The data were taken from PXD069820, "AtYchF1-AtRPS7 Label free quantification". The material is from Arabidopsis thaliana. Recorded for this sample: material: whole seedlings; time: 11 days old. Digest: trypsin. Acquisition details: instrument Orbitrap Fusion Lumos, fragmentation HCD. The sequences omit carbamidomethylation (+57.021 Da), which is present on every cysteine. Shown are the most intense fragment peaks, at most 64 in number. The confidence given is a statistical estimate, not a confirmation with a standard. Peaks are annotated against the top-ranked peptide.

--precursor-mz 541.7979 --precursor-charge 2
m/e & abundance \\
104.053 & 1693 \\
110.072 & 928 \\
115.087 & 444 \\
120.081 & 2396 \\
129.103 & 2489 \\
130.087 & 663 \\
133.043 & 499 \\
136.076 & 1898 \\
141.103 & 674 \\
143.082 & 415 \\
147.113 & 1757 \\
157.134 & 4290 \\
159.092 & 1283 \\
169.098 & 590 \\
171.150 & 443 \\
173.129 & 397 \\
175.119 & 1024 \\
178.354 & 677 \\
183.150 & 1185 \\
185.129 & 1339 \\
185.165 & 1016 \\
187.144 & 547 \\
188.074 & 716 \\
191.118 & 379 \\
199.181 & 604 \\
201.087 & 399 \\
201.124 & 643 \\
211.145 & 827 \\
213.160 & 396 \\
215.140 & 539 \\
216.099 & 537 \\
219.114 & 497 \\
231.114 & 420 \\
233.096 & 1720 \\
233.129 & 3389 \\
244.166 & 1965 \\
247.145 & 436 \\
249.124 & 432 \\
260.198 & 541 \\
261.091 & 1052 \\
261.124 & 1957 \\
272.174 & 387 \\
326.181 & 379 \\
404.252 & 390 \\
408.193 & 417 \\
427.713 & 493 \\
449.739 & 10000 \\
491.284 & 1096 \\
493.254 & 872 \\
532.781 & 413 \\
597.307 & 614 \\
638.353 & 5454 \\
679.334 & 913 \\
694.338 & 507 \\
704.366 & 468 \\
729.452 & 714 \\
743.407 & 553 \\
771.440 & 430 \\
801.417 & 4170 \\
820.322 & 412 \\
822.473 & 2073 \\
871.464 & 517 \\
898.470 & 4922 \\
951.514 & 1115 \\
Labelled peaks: y1 (147.113); y2 (260.198); y4 (404.252); y5 (491.284); y6 (638.353); y7 (801.417); y8 (898.470); y8^2 (449.739); b2 (185.129); y1-18 (129.103); y1-17 (130.087); a2 (157.134); internal IP-28 (183.150); internal IP (211.145); internal PY-28 (233.129); internal PY (261.124); internal PYF (408.193); imm(F) (120.081); imm(Y) (136.076)
Sequence: AIPYFSSGLK (prob. 0.99)
Molecular formula: C52H79N11O14; Monoisotopic mass: 1081.5808 Da; Precursor mass error: +0.4 ppm; Intensity explained: 60%; Precursor neutral mass: 1081.581 Da; Order not shown by the fragments: A1-I2, S7-G8